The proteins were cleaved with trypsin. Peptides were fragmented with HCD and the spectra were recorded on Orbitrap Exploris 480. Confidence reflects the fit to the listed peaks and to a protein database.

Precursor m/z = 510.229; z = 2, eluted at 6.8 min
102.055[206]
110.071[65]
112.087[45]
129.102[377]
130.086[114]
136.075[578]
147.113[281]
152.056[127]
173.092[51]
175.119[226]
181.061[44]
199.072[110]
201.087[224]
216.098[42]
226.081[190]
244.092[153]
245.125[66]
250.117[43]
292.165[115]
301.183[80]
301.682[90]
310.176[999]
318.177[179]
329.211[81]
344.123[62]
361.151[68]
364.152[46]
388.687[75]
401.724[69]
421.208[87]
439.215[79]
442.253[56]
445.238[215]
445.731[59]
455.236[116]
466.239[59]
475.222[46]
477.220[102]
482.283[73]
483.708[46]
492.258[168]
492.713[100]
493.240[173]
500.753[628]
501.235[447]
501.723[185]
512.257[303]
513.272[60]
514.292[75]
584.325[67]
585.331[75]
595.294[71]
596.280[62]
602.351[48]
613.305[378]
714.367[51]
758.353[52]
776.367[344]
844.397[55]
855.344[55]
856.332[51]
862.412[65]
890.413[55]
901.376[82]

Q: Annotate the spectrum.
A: 147.113 -> y1 +K; 318.177 -> y3 +GN; 455.236 -> y4 +H; 512.257 -> y5 +G; 613.305 -> y6 +T; 776.367 -> y7 +Y; 388.687 -> y7^2; 890.413 -> y8 +N; 244.092 -> b2 +EN; 129.102 -> y1-H2O; 130.086 -> y1-NH3; 595.294 -> y6-H2O; 596.280 -> y6-NH3; 758.353 -> y7-H2O; 226.081 -> b2-H2O; 855.344 -> b8-H2O; 102.055 -> a1; 216.098 -> a2; 110.071 -> immonium H; 136.075 -> immonium Y

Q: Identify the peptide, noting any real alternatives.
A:
- ENYTGHGNK | high

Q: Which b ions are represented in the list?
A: b2.

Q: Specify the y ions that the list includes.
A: y1, y3, y4, y5, y6, y7 and y8.

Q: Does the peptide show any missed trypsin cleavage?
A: None were missed.